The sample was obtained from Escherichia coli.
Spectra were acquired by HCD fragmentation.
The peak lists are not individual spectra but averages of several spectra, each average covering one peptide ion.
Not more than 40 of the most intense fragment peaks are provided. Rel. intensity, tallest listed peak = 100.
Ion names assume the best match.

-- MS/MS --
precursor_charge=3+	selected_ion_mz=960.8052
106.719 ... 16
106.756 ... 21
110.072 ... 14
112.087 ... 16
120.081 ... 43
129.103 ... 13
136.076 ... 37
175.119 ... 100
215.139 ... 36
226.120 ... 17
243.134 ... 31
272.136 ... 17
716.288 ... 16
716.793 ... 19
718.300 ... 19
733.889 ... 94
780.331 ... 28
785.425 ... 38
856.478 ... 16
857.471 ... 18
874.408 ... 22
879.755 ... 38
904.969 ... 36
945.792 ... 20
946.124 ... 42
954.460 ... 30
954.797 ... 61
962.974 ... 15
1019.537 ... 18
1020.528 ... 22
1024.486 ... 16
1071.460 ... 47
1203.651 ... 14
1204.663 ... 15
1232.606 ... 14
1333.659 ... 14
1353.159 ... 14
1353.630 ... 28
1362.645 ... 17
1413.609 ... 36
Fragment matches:
m/z 112.09: immonium R-NH3
m/z 120.08: immonium F
m/z 136.08: immonium Y
m/z 175.12: y1
m/z 215.14: a2
m/z 243.13: b2
m/z 272.14: y2-NH3
m/z 785.43: y7
m/z 954.80: prec-H2O+++
m/z 1019.54: y9
m/z 1020.53: y9 13C
m/z 1203.65: y11
m/z 1204.66: y11 13C
Plausible peptides:
  IENTF[Nitro]LSEDQVDQLALYAPQATVNR (90%)
Mods: nitration on F5; Elemental formula: C124H194N34O45; Calculated monoisotopic mass: 2879.3937 Da; Intensity explained: 40%; Bonds covered: 5 of 24; Stretches of unproven order: I1-E2, N3-L14, A15-L16, Y17-A18, P19-N24